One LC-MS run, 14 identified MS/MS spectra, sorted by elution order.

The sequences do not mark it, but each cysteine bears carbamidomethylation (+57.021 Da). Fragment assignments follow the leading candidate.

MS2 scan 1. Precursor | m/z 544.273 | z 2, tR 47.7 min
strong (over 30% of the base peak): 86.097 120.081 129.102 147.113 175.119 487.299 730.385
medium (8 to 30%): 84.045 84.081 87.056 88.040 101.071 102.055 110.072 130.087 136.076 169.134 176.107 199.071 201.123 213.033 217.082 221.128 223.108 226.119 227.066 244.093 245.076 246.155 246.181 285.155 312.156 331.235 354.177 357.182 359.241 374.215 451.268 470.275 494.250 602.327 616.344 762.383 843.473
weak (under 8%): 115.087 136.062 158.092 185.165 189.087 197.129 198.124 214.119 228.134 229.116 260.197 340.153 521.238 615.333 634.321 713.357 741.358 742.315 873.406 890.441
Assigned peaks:
y1 +R 175.119
y2 +A 246.155
y3 +Q 374.215
y4 +L 487.299
y5 +E 616.344
y6 +N 730.385
y7 +I 843.473
b2 +ED 245.076
y1-NH3 158.092
y4-NH3 470.275
y6-NH3 713.357
b2-H2O 227.066
b3-H2O 340.153
a1 102.055
a2 217.082
imm E-H2O 84.045
imm L/I 86.097
imm N 87.056
imm D 88.040
imm Q 101.071
Proposed peptide: EDINELQAR
Probability: 0.99
Alternatives: nothing close
Apparently also in the isolation window: VPQQLCDVK, 2+, precursor 543.79. Ions: y1 147.113, b2 197.129, y2 246.181, y4 521.238, y5 634.321, y6 762.383, y7 890.441

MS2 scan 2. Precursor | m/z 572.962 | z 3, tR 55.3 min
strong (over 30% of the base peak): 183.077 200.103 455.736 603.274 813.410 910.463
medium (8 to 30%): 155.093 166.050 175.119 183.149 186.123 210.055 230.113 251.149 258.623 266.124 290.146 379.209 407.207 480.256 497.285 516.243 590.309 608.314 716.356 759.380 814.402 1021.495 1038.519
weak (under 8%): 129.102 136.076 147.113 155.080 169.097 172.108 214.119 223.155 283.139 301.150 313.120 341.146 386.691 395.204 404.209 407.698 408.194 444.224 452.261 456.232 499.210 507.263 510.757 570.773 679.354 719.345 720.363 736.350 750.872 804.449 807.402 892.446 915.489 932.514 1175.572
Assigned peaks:
y1 +R 175.119
y2 +D 290.146
y4 +PE 516.243
y4^2 258.623
y5 +S 603.274
y6 +I 716.356
y7 +P 813.410
y7^2 407.207
y8 +P 910.463
y8^2 455.736
y9 +Q 1038.519
y10 +H 1175.572
y13^2 +TQL 759.380
b2 +AQ 200.103
b3 +T 301.150
b6 +QLH 679.354
b7 +Q 807.402
b7^2 404.209
y4-NH3 499.210
y8-H2O 892.446
y9-NH3 1021.495
y9-H2O^2 510.757
y13-NH3^2 750.872
y14-H2O^2 814.402
b2-NH3 183.077
b3-H2O 283.139
b7-H2O^2 395.204
b8-NH3^2 444.224
a2 172.108
int(LH-CO) 223.155
int(QT) 230.113
int(LH) 251.149
int(HQ) 266.124
int(QLH) 379.209
int(TQLH) 480.256
int(QLHQ) 507.263
Proposed peptide: AQTQLHQPPISPEDR
Probability: 0.99
Alternatives: nothing close

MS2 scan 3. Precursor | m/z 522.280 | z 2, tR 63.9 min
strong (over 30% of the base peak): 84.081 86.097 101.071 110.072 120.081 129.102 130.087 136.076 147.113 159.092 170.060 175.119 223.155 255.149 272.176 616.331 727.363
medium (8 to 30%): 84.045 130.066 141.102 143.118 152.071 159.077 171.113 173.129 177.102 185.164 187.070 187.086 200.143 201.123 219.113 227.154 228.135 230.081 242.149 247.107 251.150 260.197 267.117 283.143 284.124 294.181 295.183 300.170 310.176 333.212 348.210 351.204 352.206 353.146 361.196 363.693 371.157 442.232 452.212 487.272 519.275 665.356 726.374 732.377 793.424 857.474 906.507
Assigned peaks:
y1 +K 147.113
y3 +SV 333.212
y5 +GE 519.275
y6 +P 616.331
y8 +LQ 857.474
b2 +WL 300.170
y1-H2O 129.102
y1-NH3 130.087
y7-H2O 726.374
y7-NH3 727.363
y7-H2O^2 363.693
a2 272.176
int(PGE) 284.124
int(PGES) 371.157
imm E-H2O 84.045
imm K-NH3 84.081
imm L/I 86.097
imm Q 101.071
imm W 159.092
Proposed peptide: WLQPGESVK
Probability: 0.99
Alternatives: nothing close

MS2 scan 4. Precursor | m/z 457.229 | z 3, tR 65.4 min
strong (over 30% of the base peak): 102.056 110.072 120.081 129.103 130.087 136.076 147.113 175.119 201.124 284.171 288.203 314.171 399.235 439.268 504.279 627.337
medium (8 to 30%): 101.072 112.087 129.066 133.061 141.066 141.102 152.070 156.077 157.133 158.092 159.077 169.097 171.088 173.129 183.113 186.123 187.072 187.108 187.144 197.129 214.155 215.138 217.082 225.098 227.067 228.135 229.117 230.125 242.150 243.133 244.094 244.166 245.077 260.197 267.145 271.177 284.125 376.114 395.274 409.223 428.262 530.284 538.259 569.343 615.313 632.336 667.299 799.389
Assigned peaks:
y1 +R 175.119
y2 +L 288.203
y4 +SE 504.279
y5 +Q 632.336
b2 +HS 225.098
b4 +LA 409.223
b5 +E 538.259
b6 +E 667.299
y1-NH3 158.092
y2-NH3 271.177
y3-H2O 399.235
y5-NH3 615.313
int(LAE) 314.171
imm Q 101.072
imm E 102.056
imm H 110.072
imm R-NH3 112.087
Proposed peptide: HSLAEEAQSELR
Probability: 0.99
Alternatives: nothing close

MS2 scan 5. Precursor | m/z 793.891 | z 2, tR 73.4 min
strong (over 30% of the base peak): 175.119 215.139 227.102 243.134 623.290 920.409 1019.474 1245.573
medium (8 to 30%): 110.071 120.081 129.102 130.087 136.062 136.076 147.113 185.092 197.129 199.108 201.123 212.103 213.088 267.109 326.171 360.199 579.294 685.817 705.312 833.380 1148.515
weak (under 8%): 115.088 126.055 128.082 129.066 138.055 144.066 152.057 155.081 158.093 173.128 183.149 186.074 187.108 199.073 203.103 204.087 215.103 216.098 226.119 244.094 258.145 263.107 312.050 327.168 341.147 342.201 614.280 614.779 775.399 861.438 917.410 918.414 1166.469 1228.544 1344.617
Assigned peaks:
y1 +R 175.119
y3 +GQ 360.199
y6 +SEE 705.312
y7 +Q 833.380
y8 +S 920.409
y9 +V 1019.474
y10 +E 1148.515
y11 +P 1245.573
y11^2 623.290
b2 +IE 243.134
b3 +V 342.201
y1-NH3 158.093
y11-NH3 1228.544
y11-H2O^2 614.280
y11-NH3^2 614.779
a2 215.139
int(VS) 187.108
int(VP) 197.129
int(PE-CO) 199.108
int(SQ) 216.098
int(PE) 227.102
int(EVP) 326.171
Proposed peptide: IEVPEVSQSEEGQR
Probability: 0.99
Alternatives: nothing close

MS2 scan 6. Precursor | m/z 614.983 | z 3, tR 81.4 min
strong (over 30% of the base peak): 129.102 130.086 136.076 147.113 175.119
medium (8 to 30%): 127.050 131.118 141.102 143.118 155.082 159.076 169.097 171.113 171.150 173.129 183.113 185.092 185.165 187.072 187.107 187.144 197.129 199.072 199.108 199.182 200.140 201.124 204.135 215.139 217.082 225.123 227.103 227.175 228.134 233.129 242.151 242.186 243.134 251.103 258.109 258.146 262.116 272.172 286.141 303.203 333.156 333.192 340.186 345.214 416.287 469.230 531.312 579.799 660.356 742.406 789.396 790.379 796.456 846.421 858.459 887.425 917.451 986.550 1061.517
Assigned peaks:
y1 +K 147.113
y3 +GV 303.203
y4 +L 416.287
y5 +D 531.312
y6 +E 660.356
y7 +E 789.396
y8 +G 846.421
y9 +A 917.451
b2 +LK 242.186
y1-H2O 129.102
y1-NH3 130.086
b15-H2O^2 790.379
Proposed peptide: LKPELESEAGEEDLGVK
Probability: 0.99
Alternatives: nothing close

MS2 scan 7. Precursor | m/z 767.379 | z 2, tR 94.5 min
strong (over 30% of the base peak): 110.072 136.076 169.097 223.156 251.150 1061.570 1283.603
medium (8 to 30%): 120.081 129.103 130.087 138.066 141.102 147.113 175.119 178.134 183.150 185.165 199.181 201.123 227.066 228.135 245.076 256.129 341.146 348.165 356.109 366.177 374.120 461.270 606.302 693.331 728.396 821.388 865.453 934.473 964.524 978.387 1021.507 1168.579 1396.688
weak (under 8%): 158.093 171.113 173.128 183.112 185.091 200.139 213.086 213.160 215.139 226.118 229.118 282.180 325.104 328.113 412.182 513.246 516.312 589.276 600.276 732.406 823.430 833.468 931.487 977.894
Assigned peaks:
y1 +K 147.113
y4 +SLN 461.270
y8 833.468
y9 +M 964.524
y10 +P 1061.570
b2 +ED 245.076
b3 +E 374.120
y1-H2O 129.103
y1-NH3 130.087
b2-H2O 227.066
b3-H2O 356.109
Proposed peptide: EDEVPMTATVSLNK
Probability: 0.99
Alternatives: nothing close
Apparently also in the isolation window: HIDFSLQSPYGGGR, 2+, precursor 767.38. Ions: y1 175.119, b2 251.150, b3 366.177, b4 513.246, b5 600.276, y6 606.302, y7 693.331, y8 821.388, y9 934.473, y10 1021.507, y11 1168.579, y12 1283.603, y13 1396.688

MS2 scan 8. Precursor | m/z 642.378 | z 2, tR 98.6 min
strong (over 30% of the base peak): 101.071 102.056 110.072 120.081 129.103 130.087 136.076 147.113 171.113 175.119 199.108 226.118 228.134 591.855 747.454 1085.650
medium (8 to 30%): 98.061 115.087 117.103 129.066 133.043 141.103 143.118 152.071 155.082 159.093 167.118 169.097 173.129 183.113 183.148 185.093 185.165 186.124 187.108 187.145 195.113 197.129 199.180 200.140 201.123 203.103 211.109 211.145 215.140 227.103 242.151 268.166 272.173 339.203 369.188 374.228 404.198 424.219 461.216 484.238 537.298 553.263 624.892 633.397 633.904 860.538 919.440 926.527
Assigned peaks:
y1 +R 175.119
y7 747.454
y7^2 374.228
y8 +L 860.538
y10 +PQ 1085.650
y11^2 +P 591.855
b2 +TP 199.108
b4 +PQ 424.219
a2 171.113
a3 268.166
int(PQL) 339.203
imm Q 101.071
Proposed peptide: TPPQLPPAPPIR
Probability: 0.90
Alternatives: nothing close

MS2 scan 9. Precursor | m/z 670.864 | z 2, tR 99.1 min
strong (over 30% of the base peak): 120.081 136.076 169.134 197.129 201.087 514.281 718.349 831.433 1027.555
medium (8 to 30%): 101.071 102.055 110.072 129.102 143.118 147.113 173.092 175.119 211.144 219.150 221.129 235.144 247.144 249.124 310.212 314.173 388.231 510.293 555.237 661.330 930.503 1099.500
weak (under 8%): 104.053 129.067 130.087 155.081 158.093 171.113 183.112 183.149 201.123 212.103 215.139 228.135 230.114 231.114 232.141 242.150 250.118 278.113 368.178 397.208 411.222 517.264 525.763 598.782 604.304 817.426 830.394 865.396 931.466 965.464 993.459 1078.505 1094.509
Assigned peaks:
y1 +R 175.119
y2 +G 232.141
y4 +GV 388.231
y6 +SE 604.304
y7 +G 661.330
y8 +G 718.349
y9 +I 831.433
y10 +V 930.503
y11 +P 1027.555
y11^2 514.281
b2 +AE 201.087
b3 +L 314.173
b4 +P 411.222
b5 +V 510.293
y1-NH3 158.093
a2 173.092
int(IG-CO) 143.118
int(PV-CO) 169.134
int(IG) 171.113
int(LP-CO) 183.149
int(PV) 197.129
int(LP) 211.144
int(IGG) 228.135
int(LPV) 310.212
imm E 102.055
Proposed peptide: AELPVIGGSEGVGR
Probability: 0.99
Alternatives: nothing close

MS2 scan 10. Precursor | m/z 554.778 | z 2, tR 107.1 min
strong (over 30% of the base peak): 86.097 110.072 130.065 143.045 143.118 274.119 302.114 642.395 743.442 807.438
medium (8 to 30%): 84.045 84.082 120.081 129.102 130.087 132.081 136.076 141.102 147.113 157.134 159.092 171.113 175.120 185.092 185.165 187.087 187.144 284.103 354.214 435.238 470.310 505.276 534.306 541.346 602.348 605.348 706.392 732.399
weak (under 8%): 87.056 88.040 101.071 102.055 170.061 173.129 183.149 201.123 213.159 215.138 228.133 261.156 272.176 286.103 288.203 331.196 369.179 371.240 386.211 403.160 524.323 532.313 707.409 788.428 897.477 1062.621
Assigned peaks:
y1 +R 175.120
y2 +L 288.203
y3 +M[Oxidation] 435.238
y4 +V 534.306
y5 +A 605.348
y6 +T 706.392
y7 +T 807.438
b2 +DW 302.114
b3 +T 403.160
y3-CH4SO 371.240
y4-CH4SO 470.310
y5-CH4SO 541.346
y6-CH4SO 642.395
y7-CH4SO 743.442
b2-H2O 284.103
a1 88.040
a2 274.119
imm L/I 86.097
imm W 159.092
Proposed peptide: DWTTAVM[Oxidation]LR
Probability: 0.99
Alternatives: nothing close

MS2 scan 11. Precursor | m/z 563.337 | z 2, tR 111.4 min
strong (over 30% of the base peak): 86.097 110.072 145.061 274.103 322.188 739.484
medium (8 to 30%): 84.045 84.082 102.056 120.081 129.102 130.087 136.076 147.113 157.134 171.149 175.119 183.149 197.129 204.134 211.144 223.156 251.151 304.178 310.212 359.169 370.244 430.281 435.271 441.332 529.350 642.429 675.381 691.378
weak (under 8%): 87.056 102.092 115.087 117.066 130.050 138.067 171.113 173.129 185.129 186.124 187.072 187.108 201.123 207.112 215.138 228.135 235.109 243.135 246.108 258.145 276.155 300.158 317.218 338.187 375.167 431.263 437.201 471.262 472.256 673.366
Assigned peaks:
y1 +R 175.119
y4 +IAA 430.281
y5 +V 529.350
y6 +L 642.429
y7 +P 739.484
y7^2 370.244
b2 +SG 145.061
b3 +E 274.103
a2 117.066
a3 246.108
int(GEI) 300.158
int(PLV) 310.212
imm E-H2O 84.045
imm L/I 86.097
imm E 102.056
Proposed peptide: SGEIPLVIAAR
Probability: 0.99
Alternatives: nothing close

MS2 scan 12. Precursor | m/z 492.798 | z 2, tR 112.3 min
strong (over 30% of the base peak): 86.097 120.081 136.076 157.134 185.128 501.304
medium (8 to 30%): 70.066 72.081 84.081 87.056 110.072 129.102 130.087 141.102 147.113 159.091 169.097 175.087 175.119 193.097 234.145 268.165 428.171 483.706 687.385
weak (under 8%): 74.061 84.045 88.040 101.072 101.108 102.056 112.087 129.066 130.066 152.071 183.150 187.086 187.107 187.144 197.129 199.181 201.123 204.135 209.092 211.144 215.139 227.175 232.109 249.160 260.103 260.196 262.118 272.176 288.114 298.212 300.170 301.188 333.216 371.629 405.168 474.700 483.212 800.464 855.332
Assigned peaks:
y1 +K 147.113
y2 +S 234.145
y3 +V 333.216
y5 +PA 501.304
y6 +W 687.385
y7 +L 800.464
b2 +AL 185.128
b3 +L 298.212
y1-H2O 129.102
y1-NH3 130.087
a2 157.134
int(PA-CO) 141.102
int(PA) 169.097
int(VS) 187.107
int(LL-CO) 199.181
int(LL) 227.175
int(PAV) 268.165
int(LW-CO) 272.176
int(LW) 300.170
imm P 70.066
imm V 72.081
imm K-NH3 84.081
imm L/I 86.097
imm K 101.108
imm W 159.091
Proposed peptide: ALLWPAVSK
Probability: 0.99
Alternatives: nothing close

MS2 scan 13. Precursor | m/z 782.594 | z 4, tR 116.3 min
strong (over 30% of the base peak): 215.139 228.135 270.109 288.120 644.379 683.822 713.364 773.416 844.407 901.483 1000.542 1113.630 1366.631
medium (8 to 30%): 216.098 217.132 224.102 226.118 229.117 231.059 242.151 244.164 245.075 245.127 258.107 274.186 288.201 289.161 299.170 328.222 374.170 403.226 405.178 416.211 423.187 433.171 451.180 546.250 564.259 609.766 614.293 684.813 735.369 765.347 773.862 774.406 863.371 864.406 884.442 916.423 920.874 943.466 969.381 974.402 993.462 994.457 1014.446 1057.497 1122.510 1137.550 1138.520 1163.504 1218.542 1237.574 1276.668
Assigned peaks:
y4 416.211
y6 +YR 735.369
y7 +E 864.406
y8 +E 993.462
y9 +E 1122.510
y11 +PF 1366.631
y11^2 683.822
y14^2 +DDE 863.371
y15^2 +D 920.874
b5 614.293
b6 +V 713.364
b7 +M 844.407
b8 +V 943.466
b9 +N 1057.497
int(PDG) 270.109
int(EPF) 374.170
y8 M+1 994.457
Proposed peptide: LSEHFVMVNTEDDDEPFEEEYRPDGK
Probability: 0.99
Alternatives: nothing close

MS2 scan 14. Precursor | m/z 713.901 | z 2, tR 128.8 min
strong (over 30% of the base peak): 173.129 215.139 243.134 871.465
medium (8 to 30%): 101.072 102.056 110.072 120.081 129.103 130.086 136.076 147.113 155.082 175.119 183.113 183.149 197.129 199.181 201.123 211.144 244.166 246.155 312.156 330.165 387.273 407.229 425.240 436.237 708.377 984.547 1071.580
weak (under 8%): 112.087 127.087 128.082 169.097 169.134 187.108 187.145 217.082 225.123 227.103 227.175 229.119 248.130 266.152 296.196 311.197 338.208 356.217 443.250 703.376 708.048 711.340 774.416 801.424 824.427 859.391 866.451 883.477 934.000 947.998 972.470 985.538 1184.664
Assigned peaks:
y1 +R 175.119
y3 +LV 387.273
y6 +NSD 703.376
y7 +A 774.416
y8 +P 871.465
y8^2 436.237
y9 +L 984.547
y10 +S 1071.580
y11 +L 1184.664
b2 +EL 243.134
b3 +L 356.217
b4 +S 443.250
b2-H2O 225.123
b3-H2O 338.208
b4-H2O 425.240
a1 102.056
a2 215.139
int(PA) 169.097
int(LS-CO) 173.129
int(LS-H2O) 183.113
int(LP-CO) 183.149
int(LL-CO) 199.181
int(LS) 201.123
int(LP) 211.144
int(LL) 227.175
int(DL) 229.119
imm R-NH3 112.087
Proposed peptide: ELLSLPANSDLVR
Probability: 0.99
Alternatives: nothing close

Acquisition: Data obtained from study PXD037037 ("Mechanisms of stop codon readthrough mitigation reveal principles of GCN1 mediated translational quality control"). Species listed for the study: Caenorhabditis elegans and Homo sapiens. Proteolysis: trypsin. Fragmentation by HCD; spectra measured on Q Exactive HF.